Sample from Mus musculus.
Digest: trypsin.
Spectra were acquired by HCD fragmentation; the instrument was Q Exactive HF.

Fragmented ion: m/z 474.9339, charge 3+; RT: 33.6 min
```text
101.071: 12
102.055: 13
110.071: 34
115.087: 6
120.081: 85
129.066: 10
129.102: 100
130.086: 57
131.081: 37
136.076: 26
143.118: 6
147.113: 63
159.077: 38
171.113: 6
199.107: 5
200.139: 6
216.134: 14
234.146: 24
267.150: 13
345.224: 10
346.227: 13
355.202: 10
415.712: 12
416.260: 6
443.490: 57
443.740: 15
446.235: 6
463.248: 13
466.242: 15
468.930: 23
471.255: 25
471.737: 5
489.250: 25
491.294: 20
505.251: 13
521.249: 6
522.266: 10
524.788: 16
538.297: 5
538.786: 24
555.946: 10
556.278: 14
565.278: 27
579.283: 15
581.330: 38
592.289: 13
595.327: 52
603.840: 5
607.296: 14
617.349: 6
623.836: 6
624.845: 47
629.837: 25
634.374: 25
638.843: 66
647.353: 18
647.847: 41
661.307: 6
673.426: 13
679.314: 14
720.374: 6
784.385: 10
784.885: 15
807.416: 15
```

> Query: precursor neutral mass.
Neutral mass: 1421.780 Da; formula: (m/z − 1.00728) × 3.

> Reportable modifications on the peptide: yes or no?
No, none.

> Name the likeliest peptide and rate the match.
NRSFSSAARVLSK
ID confidence: very strong, 99%

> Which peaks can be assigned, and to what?
120.081 imm. F, 129.102 y1-H2O, 130.086 y1-NH3, 147.113 y1, 216.134 y2-H2O, 234.146 y2, 416.260 y8++, 468.930 precursor-H2O+++, 489.250 b9++, 505.251 b4, 524.788 y10-NH3++, 538.786 b10++, 592.289 b5, 595.327 b11++, 629.837 b12-H2O++, 638.843 b12++, 661.307 b6-H2O, 673.426 y6, 679.314 b6